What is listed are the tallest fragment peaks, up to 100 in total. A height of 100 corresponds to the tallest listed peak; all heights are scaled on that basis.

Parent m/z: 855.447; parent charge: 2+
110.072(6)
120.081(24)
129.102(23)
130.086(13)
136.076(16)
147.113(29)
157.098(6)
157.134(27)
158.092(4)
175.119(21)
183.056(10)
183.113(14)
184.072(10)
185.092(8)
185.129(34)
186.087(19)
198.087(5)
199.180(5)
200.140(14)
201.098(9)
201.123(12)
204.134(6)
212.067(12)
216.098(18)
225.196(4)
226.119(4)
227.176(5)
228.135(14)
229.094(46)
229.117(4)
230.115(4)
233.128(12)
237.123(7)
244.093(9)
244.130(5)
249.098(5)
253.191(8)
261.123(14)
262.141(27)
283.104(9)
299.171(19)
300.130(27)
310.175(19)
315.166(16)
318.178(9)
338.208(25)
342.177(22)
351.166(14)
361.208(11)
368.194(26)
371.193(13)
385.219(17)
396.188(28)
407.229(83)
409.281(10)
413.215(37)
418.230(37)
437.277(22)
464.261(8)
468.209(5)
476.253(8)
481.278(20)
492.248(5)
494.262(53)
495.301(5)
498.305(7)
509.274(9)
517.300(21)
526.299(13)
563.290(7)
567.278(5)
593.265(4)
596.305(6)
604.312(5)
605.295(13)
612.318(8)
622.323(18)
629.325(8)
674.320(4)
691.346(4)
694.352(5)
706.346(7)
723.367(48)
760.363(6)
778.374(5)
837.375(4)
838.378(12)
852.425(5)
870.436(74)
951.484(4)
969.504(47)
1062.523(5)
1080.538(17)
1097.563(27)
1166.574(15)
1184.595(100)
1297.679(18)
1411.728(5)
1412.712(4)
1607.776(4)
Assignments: y1 = 147.113 | y2 = 310.175 | y3 = 407.229 | y4 = 494.262 | y5 = 622.323 | y6 = 723.367 | y7 = 870.436 | y8 = 969.504 | y9 = 1097.563 | y10 = 1184.595 | y11 = 1297.679 | y12 = 1411.728 | b2 = 185.129 | b3 = 299.171 | b4 = 413.215 | b5 = 526.299 | y1-H2O = 129.102 | y1-NH3 = 130.086 | y4-H2O = 476.253 | y5-H2O = 604.312 | y5-NH3 = 605.295 | y6-NH3 = 706.346 | y7-H2O = 852.425 | y9-NH3 = 1080.538 | y10-H2O = 1166.574 | b4-NH3 = 396.188 | b5-NH3 = 509.274 | b6-NH3 = 596.305 | a2 = 157.134 | a4 = 385.219 | a5 = 498.305 | internal SP-CO = 157.098 | internal AN-CO = 158.092 | internal LS-H2O = 183.113 | internal SP = 185.092 | internal AN = 186.087 | internal SQ-H2O = 198.087 | internal NL-CO = 200.140 | internal NN-CO = 201.098 | internal LS = 201.123 | internal SQ = 216.098 | internal NL = 228.135 | internal NN = 229.094 | internal TQ = 230.115 | internal PY-CO = 233.128 | internal PY = 261.123 | internal ANN = 300.130 | internal NLS = 315.166 | internal NNL = 342.177 | imm F = 120.081 | imm Y = 136.076
Ranked matches:
- IANNLSQVFTQSPYK [99%]
Molecular formula: C77H120N20O24
Monoisotopic mass: 1708.8784 Da
Matched intensity: 70%
Backbone bonds with an ion: 13 of 14
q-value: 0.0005
Stretches of unproven order: I1-A2

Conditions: Species in the dataset: Spodoptera frugiperda and Trichoplusia ni. The sample: strain: Sf21; material: cells; extract: tryptic peptides, high pH reversed-phase prefractionated; method: MaxQuant Andromeda peak list, HCD FTMS. enzyme=trypsin. The software merged each recognised isotope cluster into one peak at charge 1.